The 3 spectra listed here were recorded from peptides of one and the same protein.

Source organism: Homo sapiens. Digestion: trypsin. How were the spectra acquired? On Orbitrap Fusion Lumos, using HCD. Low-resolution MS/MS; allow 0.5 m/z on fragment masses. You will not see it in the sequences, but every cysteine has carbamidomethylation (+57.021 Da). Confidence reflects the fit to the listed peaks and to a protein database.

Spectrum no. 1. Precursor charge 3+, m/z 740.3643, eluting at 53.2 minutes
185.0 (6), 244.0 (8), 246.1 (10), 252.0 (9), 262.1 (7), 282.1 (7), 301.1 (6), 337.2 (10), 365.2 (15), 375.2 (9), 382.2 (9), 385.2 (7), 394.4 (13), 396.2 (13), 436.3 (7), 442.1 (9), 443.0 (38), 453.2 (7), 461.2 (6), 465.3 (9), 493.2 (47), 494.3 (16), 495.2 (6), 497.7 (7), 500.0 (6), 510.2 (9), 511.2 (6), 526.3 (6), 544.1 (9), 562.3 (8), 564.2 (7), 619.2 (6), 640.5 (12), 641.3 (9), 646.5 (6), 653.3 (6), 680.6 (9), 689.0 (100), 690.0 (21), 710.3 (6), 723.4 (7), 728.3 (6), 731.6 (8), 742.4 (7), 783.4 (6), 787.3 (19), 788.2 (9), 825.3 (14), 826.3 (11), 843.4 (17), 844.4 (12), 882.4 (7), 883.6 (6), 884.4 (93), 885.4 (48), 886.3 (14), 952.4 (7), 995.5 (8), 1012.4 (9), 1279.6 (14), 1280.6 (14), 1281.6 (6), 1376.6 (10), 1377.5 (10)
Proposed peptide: CTAGATPLAPPGLQPPAEDEAR
Est. probability: 99%
Other possibilities: -
Fragment matches:
m/z 689.0: y13++
m/z 884.4: y8
m/z 885.4: y8 13C
m/z 443.0: y8++
m/z 787.3: y7
m/z 843.4: b9
m/z 825.3: b9-H2O
m/z 1279.6: y12
m/z 1280.6: y12 13C
m/z 394.4: y7++
m/z 640.5: y12++
m/z 844.4: b9 13C
m/z 246.1: y2
m/z 1376.6: y13
m/z 1377.5: y13 13C
m/z 788.2: y7 13C
m/z 544.1: b6-H2O
m/z 1012.4: y9
m/z 510.2: b11-H2O++
m/z 375.2: y3
m/z 995.5: y9-NH3
m/z 562.3: b6
m/z 244.0: b2-H2O
m/z 262.1: b2
m/z 619.2: y5
m/z 461.2: b5

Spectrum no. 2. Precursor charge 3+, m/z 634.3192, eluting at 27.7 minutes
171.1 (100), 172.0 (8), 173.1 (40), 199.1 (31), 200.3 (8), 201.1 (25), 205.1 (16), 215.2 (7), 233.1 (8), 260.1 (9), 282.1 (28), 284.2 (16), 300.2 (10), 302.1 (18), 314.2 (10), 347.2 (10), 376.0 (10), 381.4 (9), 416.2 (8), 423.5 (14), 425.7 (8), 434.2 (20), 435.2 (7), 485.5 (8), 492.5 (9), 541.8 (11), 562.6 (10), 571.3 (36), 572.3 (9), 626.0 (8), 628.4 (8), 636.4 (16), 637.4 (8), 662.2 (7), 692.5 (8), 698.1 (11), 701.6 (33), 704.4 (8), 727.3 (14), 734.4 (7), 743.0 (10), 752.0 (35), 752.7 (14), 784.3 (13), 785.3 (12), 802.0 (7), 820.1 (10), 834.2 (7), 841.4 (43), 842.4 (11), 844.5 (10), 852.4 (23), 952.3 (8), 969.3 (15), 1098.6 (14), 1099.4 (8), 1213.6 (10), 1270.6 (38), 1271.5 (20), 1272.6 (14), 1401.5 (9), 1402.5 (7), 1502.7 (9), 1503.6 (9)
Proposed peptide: VVTVTMGDEQGNVHSSLK
Est. probability: 99%
Other possibilities: -
Fragment matches:
m/z 171.1: a2
m/z 841.4: y8
m/z 1270.6: y12
m/z 571.3: y5
m/z 752.0: y14++
m/z 701.6: y13++
m/z 199.1: b2
m/z 852.4: y16++
m/z 434.2: y4
m/z 1271.5: y12 13C
m/z 1098.6: y10
m/z 784.3: y7
m/z 842.4: y8 13C
m/z 347.2: y3
m/z 1213.6: y11
m/z 300.2: b3
m/z 743.0: y14-H2O++
m/z 1502.7: y14
m/z 1503.6: y14 13C
m/z 260.1: y2
m/z 572.3: y5 13C
m/z 1401.5: y13
m/z 485.5: y9++
m/z 1099.4: y10 13C
m/z 628.4: precursor-H2O+++
m/z 416.2: y4-H2O
m/z 692.5: y13-H2O++
m/z 435.2: y4 13C
m/z 734.4: b14++
m/z 1402.5: y13 13C

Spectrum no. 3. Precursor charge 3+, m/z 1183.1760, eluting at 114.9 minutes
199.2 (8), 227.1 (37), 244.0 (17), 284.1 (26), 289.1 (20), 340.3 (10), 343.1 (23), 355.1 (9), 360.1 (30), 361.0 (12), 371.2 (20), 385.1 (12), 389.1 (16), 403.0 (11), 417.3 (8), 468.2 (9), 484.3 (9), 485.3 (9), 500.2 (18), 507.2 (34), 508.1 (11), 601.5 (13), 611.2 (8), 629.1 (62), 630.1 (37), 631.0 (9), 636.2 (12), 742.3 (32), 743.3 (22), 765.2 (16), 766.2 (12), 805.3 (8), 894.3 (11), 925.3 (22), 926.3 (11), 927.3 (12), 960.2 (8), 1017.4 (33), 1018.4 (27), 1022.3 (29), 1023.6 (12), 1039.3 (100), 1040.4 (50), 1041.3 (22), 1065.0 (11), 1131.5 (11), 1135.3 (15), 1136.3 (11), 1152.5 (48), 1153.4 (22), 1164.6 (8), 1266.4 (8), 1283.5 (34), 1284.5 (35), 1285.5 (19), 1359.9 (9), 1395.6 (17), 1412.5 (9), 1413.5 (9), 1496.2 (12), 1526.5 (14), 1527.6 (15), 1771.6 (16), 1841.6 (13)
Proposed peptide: (pyro)-QFSGPEIQFLLSCSEADENEMINCEEFANR
Est. probability: 99%
Other possibilities: -
Fragment matches:
m/z 1039.3: y8
m/z 629.1: b6
m/z 1040.4: y8 13C
m/z 1152.5: y9
m/z 507.2: y4
m/z 1283.5: y10
m/z 1017.4: b9
m/z 742.3: b7
m/z 360.1: y3
m/z 1022.3: y8-NH3
m/z 1018.4: b9 13C
m/z 343.1: y3-NH3
m/z 1153.4: y9 13C
m/z 925.3: y7
m/z 289.1: y2
m/z 500.2: b5
m/z 765.2: y6
m/z 1527.6: y12 13C
m/z 1135.3: y9-NH3
m/z 1526.5: y12
m/z 1841.6: y15
m/z 636.2: y5
m/z 385.1: b4-H2O
m/z 403.0: b4
m/z 508.1: y4 13C
m/z 926.3: y7 13C
m/z 1136.3: y9-NH3 13C
m/z 1412.5: y11
m/z 1413.5: y11 13C
m/z 611.2: b6-H2O
m/z 1266.4: y10-NH3 or y21++

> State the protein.
Ryanodine receptor 1 (RYR1, P21817).